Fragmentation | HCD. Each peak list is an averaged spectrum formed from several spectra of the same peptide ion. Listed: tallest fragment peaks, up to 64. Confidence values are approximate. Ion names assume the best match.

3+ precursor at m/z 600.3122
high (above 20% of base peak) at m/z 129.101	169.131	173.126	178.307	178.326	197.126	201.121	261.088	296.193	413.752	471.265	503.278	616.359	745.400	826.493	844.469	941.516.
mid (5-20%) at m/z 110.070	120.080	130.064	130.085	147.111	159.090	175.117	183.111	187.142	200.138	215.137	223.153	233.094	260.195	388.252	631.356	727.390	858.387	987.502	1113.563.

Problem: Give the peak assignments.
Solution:
147.111 → y1
260.195 → y2
388.252 → y3
503.278 → y4
616.359 → y5
745.400 → y6
844.469 → y7
941.516 → y8
471.265 → y8^2
1113.563 → y10
201.121 → b2
858.387 → b8
129.101 → y1-H2O
130.085 → y1-NH3
727.390 → y6-H2O
183.111 → b2-H2O
296.193 → b3-H2O
173.126 → a2
169.131 → internal PV-CO
187.142 → internal TI-CO
197.126 → internal PV
215.137 → internal TI
159.090 → W immonium

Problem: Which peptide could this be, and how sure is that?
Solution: {"VTIEGWN(deam)GPVEIDQIK": 0.99}

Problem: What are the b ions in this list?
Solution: b2 and b8.